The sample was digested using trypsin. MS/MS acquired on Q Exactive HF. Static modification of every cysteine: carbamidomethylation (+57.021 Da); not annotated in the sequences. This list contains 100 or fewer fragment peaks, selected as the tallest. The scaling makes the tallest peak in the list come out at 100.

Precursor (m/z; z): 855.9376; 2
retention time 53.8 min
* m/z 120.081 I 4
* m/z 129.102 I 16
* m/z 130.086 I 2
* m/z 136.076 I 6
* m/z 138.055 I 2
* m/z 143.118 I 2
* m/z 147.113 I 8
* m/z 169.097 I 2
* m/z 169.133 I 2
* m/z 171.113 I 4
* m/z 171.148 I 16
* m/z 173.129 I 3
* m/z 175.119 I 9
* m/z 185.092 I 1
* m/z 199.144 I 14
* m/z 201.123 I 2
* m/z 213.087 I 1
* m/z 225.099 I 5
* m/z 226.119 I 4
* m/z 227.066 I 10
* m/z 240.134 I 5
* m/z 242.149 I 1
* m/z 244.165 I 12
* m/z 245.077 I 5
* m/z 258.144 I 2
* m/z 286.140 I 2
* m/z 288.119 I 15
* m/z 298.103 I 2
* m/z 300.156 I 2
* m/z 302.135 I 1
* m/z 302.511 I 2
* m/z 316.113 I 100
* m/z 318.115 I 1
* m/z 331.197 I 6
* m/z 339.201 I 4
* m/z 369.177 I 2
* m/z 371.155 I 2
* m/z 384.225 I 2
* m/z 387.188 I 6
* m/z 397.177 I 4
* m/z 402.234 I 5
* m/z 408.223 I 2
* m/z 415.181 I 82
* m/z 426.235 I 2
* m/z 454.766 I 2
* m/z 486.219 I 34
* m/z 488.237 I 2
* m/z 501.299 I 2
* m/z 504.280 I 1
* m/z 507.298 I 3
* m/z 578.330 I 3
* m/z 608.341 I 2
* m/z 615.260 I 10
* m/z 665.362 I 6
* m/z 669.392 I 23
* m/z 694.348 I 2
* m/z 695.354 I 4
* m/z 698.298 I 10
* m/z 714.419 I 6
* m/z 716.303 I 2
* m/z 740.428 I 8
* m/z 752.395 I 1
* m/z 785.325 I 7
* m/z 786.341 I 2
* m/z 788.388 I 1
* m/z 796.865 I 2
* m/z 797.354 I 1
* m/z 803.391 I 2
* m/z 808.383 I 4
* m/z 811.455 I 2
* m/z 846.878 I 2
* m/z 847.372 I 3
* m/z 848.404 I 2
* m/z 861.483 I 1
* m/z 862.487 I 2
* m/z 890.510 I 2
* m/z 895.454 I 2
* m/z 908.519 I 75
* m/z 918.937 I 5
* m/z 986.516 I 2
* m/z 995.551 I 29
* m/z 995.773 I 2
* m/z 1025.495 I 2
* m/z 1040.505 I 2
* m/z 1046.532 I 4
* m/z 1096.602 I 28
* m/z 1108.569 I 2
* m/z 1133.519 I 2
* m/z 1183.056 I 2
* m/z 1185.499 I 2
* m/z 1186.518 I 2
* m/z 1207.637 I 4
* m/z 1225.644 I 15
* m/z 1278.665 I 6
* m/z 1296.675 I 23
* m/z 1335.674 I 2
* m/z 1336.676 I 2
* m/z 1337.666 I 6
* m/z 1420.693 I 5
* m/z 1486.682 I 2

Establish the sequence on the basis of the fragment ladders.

The uncharged mass of the precursor at m/z 855.9376 (2+) is 1709.861 Da.

y fragments, read from the C-terminus, starting with one water and one proton (19.018):
y1 147.113: +128.095 = K
y2 244.165: +97.052 = P
y3 331.197: +87.032 = S
y4 402.234: +71.037 = A
y5 501.299: +99.065 = V
y7 669.392: +168.093 = tentatively A + P, order unknown
y8 740.428: +71.036 = A
y10 908.519: +168.091 = tentatively A + P, order unknown
y11 995.551: +87.032 = S
y12 1096.602: +101.051 = T
y13 1225.644: +129.042 = E
y14 1296.675: +71.031 = A
Last y ion to whole peptide (MH+): 414.19 = a gap, not read here

Series: b; read from: N-terminus; start: a proton (1.007):
b2 245.077: +244.070 = tentatively D + E, or M(+15.99) + P, order unknown
b3 316.113: +71.036 = A
b4 415.181: +99.068 = V
b5 486.219: +71.038 = A
b6 615.260: +129.041 = E
b7 716.303: +101.043 = T

These singly charged ions give only part of the sequence: [244.070]AVAETS[168.091]A[168.093]VASPK.

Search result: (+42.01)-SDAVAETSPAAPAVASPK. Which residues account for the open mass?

(+42.01)-SD accounts for the 244.070 gap (calc. 244.070).
PA accounts for the 168.091 gap (calc. 168.090).
PA accounts for the 168.093 gap (calc. 168.090).
Its calculated mass is 1709.847 Da, and the precursor gives 1709.861.

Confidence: high, 90%
Fragment ions:
129.102	y1-H2O
130.086	y1-NH3
143.118	int AV-CO
147.113	y1
169.097	int PA
171.113	int AV
185.092	int SP
227.066	b2-H2O
240.134	int PAA
242.149	int AVA
244.165	y2
245.077	b2
258.144	int VAS
286.140	int DAV
288.119	a3
298.103	b3-H2O
300.156	int VAE
302.135	int AET
316.113	b3
331.197	y3
339.201	int APAV
384.225	y4-H2O
387.188	a4
402.234	y4
408.223	int PAAPA
415.181	b4
426.235	int PAVAS
454.766	y10^2
486.219	b5
501.299	y5
615.260	b6
669.392	y7
698.298	b7-H2O
716.303	b7
740.428	y8
785.325	b8-H2O
890.510	y10-H2O
908.519	y10
995.551	y11
1096.602	y12
1207.637	y13-H2O
1225.644	y13
1278.665	y14-H2O
1296.675	y14